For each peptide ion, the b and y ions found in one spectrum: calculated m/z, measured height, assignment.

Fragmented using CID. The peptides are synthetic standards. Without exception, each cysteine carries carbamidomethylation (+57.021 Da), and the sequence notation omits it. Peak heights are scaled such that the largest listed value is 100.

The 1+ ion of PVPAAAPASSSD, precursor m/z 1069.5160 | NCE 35
BEGIN PEAKS
- {365.218, 4} b4
- {395.141, 3} y4
- {436.255, 5} b5
- {507.293, 31} b6
- {563.231, 100} y6
- {634.268, 39} y7
- {675.382, 15} b8
- {762.414, 11} b9
- {849.446, 19} b10
- {936.479, 20} b11
END PEAKS

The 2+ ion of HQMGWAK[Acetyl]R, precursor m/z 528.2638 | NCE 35
BEGIN PEAKS
- {175.119, 4} y1
- {266.125, 28} b2
- {320.637, 1} b5²⁺
- {330.185, 2} y5²⁺
- {345.224, 6} y2
- {356.155, 2} b6²⁺
- {395.705, 1} y6²⁺
- {397.165, 7} b3
- {416.262, 20} y3
- {441.208, 4} b7²⁺
- {454.187, 3} b4
- {459.734, 7} y7²⁺
- {602.341, 6} y4
- {640.266, 5} b5
- {659.362, 32} y5
- {711.303, 3} b6
- {790.403, 100} y6
- {881.409, 6} b7
- {918.461, 33} y7
END PEAKS

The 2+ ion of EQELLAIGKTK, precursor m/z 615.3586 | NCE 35
BEGIN PEAKS
- {248.160, 22} y2
- {376.255, 11} y3
- {433.277, 100} y4
- {486.808, 22} y9²⁺
- {500.235, 44} b4
- {542.306, 11} b10²⁺
- {546.361, 67} y5
- {550.837, 22} y10²⁺
- {684.356, 22} b6
- {730.482, 78} y7
- {797.440, 22} b7
- {843.566, 44} y8
- {972.609, 56} y9
- {982.557, 11} b9
- {1083.604, 33} b10
- {1100.667, 22} y10
END PEAKS

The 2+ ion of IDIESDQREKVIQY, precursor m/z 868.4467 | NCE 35
BEGIN PEAKS
- {310.140, 4} y2
- {342.202, 3} b3
- {423.224, 5} y3
- {471.245, 4} b4
- {522.292, 2} y4
- {532.298, 3} y8²⁺
- {543.757, 5} b9²⁺
- {558.277, 1} b5
- {589.812, 2} y9²⁺
- {607.804, 4} b10²⁺
- {633.328, 6} y10²⁺
- {650.387, 7} y5
- {657.338, 11} b11²⁺
- {673.304, 8} b6
- {697.849, 3} y11²⁺
- {713.880, 13} b12²⁺
- {754.391, 100} y12²⁺
- {777.910, 34} b13²⁺
- {779.430, 10} y6
- {801.362, 1} b7
- {811.905, 4} y13²⁺
- {935.531, 5} y7
- {957.464, 10} b8
- {1063.589, 20} y8
- {1086.506, 20} b9
- {1178.616, 4} y9
- {1214.601, 22} b10
- {1265.648, 8} y10
- {1313.670, 27} b11
- {1394.691, 2} y11
- {1426.754, 29} b12
END PEAKS

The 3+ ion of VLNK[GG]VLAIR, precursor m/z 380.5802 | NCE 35
BEGIN PEAKS
- {175.119, 2} y1
- {180.124, 2} y3²⁺
- {213.160, 11} b2
- {236.666, 24} y4²⁺
- {285.174, 5} b4²⁺
- {286.200, 3} y5²⁺
- {288.203, 19} y2
- {327.203, 17} b3
- {334.708, 65} b5²⁺
- {359.240, 94} y3
- {391.250, 35} b6²⁺
- {407.269, 3} y6²⁺
- {426.769, 17} b7²⁺
- {464.290, 29} y7²⁺
- {472.324, 100} y4
- {520.832, 5} y8²⁺
- {569.341, 11} b4
- {571.393, 6} y5
- {668.409, 18} b5
- {781.493, 1} b6
END PEAKS

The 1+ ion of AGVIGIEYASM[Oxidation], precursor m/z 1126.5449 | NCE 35
BEGIN PEAKS
- {398.240, 2} b5
- {487.186, 9} y4
- {511.324, 8} b6
- {616.228, 16} y5
- {640.366, 24} b7
- {729.312, 4} y6
- {786.334, 26} y7
- {803.430, 57} b8
- {874.467, 100} b9
- {899.418, 24} y8
- {961.499, 51} b10
- {998.486, 5} y9
END PEAKS

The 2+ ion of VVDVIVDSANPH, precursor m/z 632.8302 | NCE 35
BEGIN PEAKS
- {199.144, 3} b2
- {253.130, 31} y2
- {314.171, 21} b3
- {320.638, 2} y6²⁺
- {367.172, 50} y3
- {413.239, 34} b4
- {426.714, 15} y8²⁺
- {438.210, 29} y4
- {525.242, 33} y5
- {526.324, 83} b5
- {533.762, 3} y10²⁺
- {583.296, 9} y11²⁺
- {625.392, 64} b6
- {640.269, 24} y6
- {739.337, 100} y7
- {740.419, 78} b7
- {827.451, 19} b8
- {852.421, 53} y8
- {898.488, 81} b9
- {951.489, 9} y9
- {1012.531, 35} b10
- {1066.516, 33} y10
- {1109.584, 8} b11
END PEAKS

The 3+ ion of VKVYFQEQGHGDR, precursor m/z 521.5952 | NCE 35
BEGIN PEAKS
- {175.119, 1} y1
- {228.171, 7} b2
- {327.239, 4} b3
- {347.167, 2} y3
- {463.707, 2} y8²⁺
- {484.226, 2} y4
- {490.302, 1} b4
- {537.242, 6} y9²⁺
- {541.248, 4} y5
- {618.773, 17} y10²⁺
- {668.307, 100} y11²⁺
- {694.833, 3} b12²⁺
- {732.355, 3} y12²⁺
- {798.349, 2} y7
END PEAKS

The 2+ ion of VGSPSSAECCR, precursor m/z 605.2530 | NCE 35
BEGIN PEAKS
- {244.129, 2} b3
- {335.150, 3} y2
- {341.182, 1} b4
- {428.214, 1} b5
- {483.692, 100} y8²⁺
- {495.180, 9} y3
- {515.246, 2} b6
- {527.208, 41} y9²⁺
- {555.719, 6} y10²⁺
- {586.283, 8} b7
- {624.223, 13} y4
- {695.260, 10} y5
- {715.326, 2} b8
- {782.292, 13} y6
- {869.324, 6} y7
- {966.377, 12} y8
- {1053.409, 2} y9
- {1110.430, 1} y10
END PEAKS

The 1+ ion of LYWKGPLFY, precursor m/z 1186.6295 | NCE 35
BEGIN PEAKS
- {463.234, 13} b3
- {539.286, 5} y4
- {591.329, 10} b4
- {596.308, 11} y5
- {648.350, 23} b5
- {724.403, 48} y6
- {745.403, 3} b6
- {858.487, 21} b7
- {910.482, 44} y7
- {1005.556, 100} b8
- {1073.546, 3} y8
END PEAKS